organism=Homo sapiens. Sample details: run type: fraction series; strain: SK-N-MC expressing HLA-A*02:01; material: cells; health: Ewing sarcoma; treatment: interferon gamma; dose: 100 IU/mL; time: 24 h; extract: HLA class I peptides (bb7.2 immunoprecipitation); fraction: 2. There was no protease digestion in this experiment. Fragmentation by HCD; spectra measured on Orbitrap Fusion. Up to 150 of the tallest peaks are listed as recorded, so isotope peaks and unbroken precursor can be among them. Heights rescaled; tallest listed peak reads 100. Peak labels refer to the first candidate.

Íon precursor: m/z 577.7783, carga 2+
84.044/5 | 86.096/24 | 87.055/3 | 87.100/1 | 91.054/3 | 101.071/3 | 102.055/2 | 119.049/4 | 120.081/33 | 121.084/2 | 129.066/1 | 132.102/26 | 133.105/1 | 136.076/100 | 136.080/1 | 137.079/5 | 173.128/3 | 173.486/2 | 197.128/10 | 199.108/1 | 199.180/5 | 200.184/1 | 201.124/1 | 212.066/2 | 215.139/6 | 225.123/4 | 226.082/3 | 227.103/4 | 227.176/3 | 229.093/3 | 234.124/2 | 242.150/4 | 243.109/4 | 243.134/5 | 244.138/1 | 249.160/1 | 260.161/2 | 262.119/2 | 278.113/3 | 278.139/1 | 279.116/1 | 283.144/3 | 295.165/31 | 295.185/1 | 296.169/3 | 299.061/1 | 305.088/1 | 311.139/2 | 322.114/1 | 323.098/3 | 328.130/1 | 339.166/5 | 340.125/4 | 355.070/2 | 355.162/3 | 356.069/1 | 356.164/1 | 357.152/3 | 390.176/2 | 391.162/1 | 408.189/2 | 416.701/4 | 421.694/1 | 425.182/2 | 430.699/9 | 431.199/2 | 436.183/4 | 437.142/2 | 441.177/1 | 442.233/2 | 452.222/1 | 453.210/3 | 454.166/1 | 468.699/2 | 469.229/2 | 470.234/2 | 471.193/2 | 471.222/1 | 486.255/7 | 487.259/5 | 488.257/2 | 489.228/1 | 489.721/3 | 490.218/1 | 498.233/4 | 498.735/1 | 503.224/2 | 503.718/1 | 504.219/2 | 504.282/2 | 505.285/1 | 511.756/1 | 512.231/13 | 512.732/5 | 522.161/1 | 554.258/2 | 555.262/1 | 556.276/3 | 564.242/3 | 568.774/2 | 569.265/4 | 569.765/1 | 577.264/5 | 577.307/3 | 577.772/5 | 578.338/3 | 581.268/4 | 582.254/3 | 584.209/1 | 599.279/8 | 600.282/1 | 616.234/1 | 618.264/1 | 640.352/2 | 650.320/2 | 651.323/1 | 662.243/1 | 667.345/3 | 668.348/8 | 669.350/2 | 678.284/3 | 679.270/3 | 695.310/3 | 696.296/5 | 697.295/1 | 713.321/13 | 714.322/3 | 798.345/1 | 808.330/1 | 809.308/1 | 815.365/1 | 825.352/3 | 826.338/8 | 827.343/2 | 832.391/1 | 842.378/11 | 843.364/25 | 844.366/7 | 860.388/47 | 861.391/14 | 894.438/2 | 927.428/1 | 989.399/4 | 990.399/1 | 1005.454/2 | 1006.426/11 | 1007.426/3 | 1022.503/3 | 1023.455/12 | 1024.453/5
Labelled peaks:
  132.10 y1
  295.17 y2
  442.23 y3
  556.28 y4
  243.13 b2
  471.22 b4
  599.28 b5
  713.32 b6
  860.39 b7
  1023.46 b8
  225.12 b2-H2O
  339.17 b3-H2O
  453.21 b4-H2O
  581.27 b5-H2O
  582.25 b5-NH3
  695.31 b6-H2O
  696.30 b6-NH3
  842.38 b7-H2O
  843.36 b7-NH3
  1006.43 b8-NH3
  102.06 a1
  215.14 a2
  832.39 a7
  568.77 precursor-H2O 2+
  569.27 precursor-NH3 2+
  229.09 int. NN
  234.12 int. NF-CO
  243.11 int. NQ
  262.12 int. NF
  283.14 int. FY-CO
  311.14 int. FY
  357.15 int. NNQ
  390.18 int. QNF
  425.18 int. NFY
  470.23 int. LNNQ
  471.19 int. NNQN
  504.22 int. NQNF
  84.04 Imm-E-H2O
  86.10 Imm-L/I
  87.06 Imm-N
  101.07 Imm-Q
  120.08 Imm-F
  136.08 Imm-Y
  87.10 Imm-L/I isotope
  121.08 Imm-F isotope
  133.11 y1 isotope
  137.08 Imm-Y isotope
  244.14 b2 isotope
  296.17 y2 isotope
  569.77 precursor-NH3 2+ isotope
  600.28 b5 isotope
  697.30 b6-NH3 isotope
  714.32 b6 isotope
  844.37 b7-NH3 isotope
  861.39 b7 isotope
  1007.43 b8-NH3 isotope
  1024.45 b8 isotope
Peptide call: ELNNQNFYL (very strong)
Modifications: none; Chemical formula: C52H75N13O17; Calculated mass: 1153.5404 Da; Mass error: +1.4 ppm; Share of listed intensity explained: 66%; Bonds covered: 6 of 8; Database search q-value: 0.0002; Stretches of unproven order: E1-L2